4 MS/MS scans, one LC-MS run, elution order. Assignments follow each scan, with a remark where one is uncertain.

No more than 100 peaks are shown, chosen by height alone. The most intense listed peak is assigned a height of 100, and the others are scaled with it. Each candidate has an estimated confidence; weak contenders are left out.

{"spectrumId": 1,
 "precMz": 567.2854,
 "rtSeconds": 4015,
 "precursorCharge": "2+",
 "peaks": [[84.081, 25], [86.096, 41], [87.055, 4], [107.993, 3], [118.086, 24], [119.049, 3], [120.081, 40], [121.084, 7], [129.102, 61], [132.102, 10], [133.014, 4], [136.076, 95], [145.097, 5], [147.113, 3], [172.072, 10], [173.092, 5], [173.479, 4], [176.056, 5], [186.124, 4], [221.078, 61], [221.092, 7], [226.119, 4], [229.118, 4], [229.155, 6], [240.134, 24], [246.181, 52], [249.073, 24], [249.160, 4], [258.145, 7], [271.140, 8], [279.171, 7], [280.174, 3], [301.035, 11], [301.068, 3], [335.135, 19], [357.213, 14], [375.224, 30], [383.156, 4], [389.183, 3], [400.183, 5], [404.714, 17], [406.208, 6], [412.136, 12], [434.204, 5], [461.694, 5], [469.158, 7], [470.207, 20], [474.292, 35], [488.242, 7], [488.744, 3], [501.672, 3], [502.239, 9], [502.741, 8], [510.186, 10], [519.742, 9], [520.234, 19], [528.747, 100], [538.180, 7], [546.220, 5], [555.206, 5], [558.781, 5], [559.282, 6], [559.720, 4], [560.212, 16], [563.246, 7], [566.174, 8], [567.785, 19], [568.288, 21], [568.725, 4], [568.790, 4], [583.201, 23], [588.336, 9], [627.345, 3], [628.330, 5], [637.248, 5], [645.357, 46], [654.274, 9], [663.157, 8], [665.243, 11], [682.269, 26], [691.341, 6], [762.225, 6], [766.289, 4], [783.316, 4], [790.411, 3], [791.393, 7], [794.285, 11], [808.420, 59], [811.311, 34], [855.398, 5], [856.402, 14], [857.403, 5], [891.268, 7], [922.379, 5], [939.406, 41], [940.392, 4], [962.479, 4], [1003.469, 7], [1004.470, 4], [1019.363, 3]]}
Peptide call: no peptide assigned

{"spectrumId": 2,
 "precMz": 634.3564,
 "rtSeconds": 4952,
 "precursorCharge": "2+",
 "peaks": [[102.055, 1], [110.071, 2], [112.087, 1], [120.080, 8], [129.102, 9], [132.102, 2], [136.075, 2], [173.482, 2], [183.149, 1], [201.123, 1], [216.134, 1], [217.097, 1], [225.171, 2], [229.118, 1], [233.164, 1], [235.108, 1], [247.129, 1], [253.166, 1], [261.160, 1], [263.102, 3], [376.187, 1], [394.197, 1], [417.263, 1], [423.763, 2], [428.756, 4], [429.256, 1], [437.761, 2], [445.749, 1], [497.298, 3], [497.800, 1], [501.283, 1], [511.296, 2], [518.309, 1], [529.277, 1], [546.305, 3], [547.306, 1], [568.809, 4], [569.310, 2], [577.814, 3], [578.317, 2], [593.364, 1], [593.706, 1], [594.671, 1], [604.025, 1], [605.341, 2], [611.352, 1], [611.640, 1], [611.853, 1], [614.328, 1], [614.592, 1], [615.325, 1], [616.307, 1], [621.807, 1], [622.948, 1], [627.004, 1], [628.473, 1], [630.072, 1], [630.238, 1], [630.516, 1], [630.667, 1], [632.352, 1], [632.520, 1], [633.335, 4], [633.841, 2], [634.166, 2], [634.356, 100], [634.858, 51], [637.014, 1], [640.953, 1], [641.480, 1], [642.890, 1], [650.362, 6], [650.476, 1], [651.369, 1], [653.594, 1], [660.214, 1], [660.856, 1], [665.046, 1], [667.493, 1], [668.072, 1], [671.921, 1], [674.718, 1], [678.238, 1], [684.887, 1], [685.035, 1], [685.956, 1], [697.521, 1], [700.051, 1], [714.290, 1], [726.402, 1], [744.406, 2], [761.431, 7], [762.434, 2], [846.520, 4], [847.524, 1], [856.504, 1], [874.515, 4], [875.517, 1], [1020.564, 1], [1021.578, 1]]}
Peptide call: RLFESKLFDI 95%
Mods: none; Monoisotopic mass: 1266.6972 Da; Residues the ladder does not order: R1-F3, S5-K6
Fragment assignments: [(102.055, "immonium E"), (112.087, "immonium R-NH3"), (120.080, "immonium F"), (132.102, "y(1)"), (229.118, "y(2)-H2O"), (247.129, "y(2)"), (253.166, "b(2)-NH3"), (376.187, "y(3)-H2O"), (394.197, "y(3)"), (417.263, "b(3)"), (428.756, "b(7)-H2O++"), (429.256, "b(7)-H2O++ M+1"), (437.761, "b(7)++"), (511.296, "b(8)++"), (518.309, "a(4)"), (529.277, "b(4)-NH3"), (546.305, "b(4)"), (547.306, "b(4) M+1"), (568.809, "b(9)++"), (569.310, "b(9)++ M+1"), (615.325, "b(5)-H2O"), (616.307, "b(5)-NH3"), (634.356, "p++"), (634.858, "p++ M+1"), (744.406, "b(6)-NH3"), (761.431, "b(6)"), (762.434, "b(6) M+1"), (846.520, "a(7)"), (847.524, "a(7) M+1"), (856.504, "b(7)-H2O"), (874.515, "b(7)"), (875.517, "b(7) M+1"), (1021.578, "b(8)")]

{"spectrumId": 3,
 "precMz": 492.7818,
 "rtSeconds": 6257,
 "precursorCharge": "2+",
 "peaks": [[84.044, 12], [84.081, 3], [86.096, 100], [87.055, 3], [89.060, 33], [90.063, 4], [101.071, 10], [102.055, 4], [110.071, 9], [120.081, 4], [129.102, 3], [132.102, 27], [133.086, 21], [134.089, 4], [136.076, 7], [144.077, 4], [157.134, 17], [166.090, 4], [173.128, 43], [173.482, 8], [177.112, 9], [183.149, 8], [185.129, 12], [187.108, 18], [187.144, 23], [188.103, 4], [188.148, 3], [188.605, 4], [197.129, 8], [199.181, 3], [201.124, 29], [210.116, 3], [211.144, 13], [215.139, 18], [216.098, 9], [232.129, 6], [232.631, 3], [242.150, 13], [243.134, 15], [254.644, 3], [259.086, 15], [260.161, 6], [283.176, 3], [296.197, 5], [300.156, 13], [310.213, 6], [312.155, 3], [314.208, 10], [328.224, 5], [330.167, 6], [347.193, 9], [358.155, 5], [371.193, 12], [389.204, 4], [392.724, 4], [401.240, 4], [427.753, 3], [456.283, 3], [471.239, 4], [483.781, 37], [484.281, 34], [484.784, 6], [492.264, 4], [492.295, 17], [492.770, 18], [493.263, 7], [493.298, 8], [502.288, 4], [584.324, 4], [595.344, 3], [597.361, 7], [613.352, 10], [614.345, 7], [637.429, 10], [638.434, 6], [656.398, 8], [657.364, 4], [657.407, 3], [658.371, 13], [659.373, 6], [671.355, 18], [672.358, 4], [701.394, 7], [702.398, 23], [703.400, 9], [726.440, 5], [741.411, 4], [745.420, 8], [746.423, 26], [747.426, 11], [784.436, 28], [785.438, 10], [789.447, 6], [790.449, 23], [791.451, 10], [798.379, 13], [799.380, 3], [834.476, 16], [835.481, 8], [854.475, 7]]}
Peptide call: SLLSLLVHC 95%
Mods: none; Monoisotopic mass: 983.5474 Da; Residues the ladder does not order: S1-L2, H8-C9
Fragment assignments: [(86.096, "immonium L/I"), (110.071, "immonium H"), (173.128, "a(2)"), (201.124, "b(2)"), (259.086, "y(2)"), (296.197, "b(3)-H2O"), (314.208, "b(3)"), (358.155, "y(3)"), (392.724, "y(7)++"), (401.240, "b(4)"), (471.239, "y(4)"), (483.781, "p-H2O++"), (484.281, "p-H2O++ M+1"), (484.784, "p-H2O++ M+2"), (584.324, "y(5)"), (671.355, "y(6)"), (672.358, "y(6) M+1"), (784.436, "y(7)"), (785.438, "y(7) M+1")]
Further peaks fit a co-eluting peptide: TLLPLVSQI, 2+, precursor 492.31. Ions: y(1) 132.102, b(2) 215.139, y(2) 260.161, b(3) 328.224, y(3) 347.193, b(6) 637.429, y(6) 656.398

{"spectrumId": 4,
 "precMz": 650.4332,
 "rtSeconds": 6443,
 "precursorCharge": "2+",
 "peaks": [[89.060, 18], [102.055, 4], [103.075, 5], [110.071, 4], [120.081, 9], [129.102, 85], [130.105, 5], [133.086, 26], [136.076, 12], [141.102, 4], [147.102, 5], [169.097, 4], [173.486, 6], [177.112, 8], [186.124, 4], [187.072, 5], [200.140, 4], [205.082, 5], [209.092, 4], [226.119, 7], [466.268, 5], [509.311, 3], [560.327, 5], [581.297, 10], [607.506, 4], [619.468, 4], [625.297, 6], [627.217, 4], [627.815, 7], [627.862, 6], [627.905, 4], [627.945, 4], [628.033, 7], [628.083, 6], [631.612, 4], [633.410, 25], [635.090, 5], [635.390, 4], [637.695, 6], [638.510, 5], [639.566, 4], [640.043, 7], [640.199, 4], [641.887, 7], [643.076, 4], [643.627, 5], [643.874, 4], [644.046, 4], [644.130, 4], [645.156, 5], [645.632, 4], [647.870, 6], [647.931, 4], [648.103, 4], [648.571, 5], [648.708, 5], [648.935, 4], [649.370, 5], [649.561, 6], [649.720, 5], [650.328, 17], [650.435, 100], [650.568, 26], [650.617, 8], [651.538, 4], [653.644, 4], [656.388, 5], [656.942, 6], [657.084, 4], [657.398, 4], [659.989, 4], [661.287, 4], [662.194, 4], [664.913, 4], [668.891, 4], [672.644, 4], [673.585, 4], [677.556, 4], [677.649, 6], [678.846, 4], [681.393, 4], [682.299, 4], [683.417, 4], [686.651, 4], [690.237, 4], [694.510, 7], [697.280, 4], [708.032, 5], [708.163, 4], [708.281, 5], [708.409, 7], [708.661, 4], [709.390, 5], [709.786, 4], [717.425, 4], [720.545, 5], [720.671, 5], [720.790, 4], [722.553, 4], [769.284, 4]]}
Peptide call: unknown

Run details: Source organism: Homo sapiens. Sample conditions: run type: fraction series; strain: SK-N-MC expressing HLA-A*02:01; material: cells; health: Ewing sarcoma; treatment: interferon gamma; dose: 100 IU/mL; time: 24 h; extract: HLA class I peptides (bb7.2 immunoprecipitation); fraction: 6. Prep note: protease digestion skipped. MS instrument: Orbitrap Fusion | fragmentation: HCD.